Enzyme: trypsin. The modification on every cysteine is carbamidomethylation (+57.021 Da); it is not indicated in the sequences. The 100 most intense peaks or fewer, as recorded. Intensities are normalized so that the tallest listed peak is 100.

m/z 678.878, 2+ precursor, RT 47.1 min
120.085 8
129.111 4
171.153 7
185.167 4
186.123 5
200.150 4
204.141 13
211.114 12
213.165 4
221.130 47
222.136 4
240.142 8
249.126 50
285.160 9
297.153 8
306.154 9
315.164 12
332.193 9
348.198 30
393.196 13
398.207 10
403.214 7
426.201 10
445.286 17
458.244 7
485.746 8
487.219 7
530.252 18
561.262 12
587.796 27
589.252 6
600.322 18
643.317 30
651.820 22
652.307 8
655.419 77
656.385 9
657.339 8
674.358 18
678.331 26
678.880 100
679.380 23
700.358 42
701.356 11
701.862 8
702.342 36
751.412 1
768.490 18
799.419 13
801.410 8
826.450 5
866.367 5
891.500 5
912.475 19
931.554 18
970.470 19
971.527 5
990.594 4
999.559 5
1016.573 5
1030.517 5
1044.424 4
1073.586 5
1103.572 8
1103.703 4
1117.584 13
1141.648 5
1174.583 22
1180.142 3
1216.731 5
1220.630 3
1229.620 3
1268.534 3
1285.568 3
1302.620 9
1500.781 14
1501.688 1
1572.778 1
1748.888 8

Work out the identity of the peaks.
186.123 y2-18, 297.153 b3, 315.164 y3-17, 332.193 y3, 426.201 b4, 445.286 y4, 561.262 a5, 589.252 b5, 655.419 y6, 678.880 parent^2, 679.380 parent^2+i, 702.342 b6, 768.490 y7, 912.475 b8, 931.554 y8

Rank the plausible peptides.
1) (pyro)-QKGEYLPLLQGK | 99%

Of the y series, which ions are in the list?
y3, y4, y6, y7 and y8.